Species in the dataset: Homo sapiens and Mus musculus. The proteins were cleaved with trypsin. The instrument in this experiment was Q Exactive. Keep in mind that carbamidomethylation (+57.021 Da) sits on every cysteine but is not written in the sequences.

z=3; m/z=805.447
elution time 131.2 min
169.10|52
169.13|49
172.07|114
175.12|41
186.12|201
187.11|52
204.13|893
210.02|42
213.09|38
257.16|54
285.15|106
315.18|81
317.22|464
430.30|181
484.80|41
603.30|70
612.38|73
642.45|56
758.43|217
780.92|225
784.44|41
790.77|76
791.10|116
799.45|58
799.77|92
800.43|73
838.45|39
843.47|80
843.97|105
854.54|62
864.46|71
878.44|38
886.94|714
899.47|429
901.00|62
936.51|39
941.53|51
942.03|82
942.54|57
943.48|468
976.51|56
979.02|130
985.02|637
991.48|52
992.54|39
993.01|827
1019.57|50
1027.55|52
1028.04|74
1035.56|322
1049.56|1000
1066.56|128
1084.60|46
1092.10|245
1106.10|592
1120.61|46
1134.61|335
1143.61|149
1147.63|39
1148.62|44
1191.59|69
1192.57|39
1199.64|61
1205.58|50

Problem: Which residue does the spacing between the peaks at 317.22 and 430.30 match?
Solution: The gap amounts to 113.08; the matching residue is leucine or isoleucine (L/I) at residue mass 113.08.

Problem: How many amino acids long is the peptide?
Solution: The peptide has 21 residues.

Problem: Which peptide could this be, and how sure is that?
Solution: TGRWLAVDYENVRPDIVLLGK (0.99)

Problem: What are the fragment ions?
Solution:
b18^2 1049.56
y2 204.13
b17^2 993.01
b15^2 886.94
b19^2 1106.10
b16^2 943.48
y3 317.22
b8 899.47
b20^2 1134.61
y13^2 758.43
y2-H2O 186.12
y4 430.30
prec-NH3^3 799.77
b3 315.18
y11^2 612.38
b10 1191.59
y16^2 901.00
y8 854.54
y6 642.45
y2-NH3 187.11
y20-NH3^2 1148.62
b7 784.44
internal PD 213.09

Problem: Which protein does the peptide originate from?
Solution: Ornithine aminotransferase, mitochondrial (OAT, P04181, Homo sapiens), residues 272 to 292.

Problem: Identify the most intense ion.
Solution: m/z 1049.56: b18^2, the first 18 residues (TGRWLAVDYENVRPDIVL), charge 2+.

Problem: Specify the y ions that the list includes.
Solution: y2, y3, y4, y6, y8, y11, y13 and y16.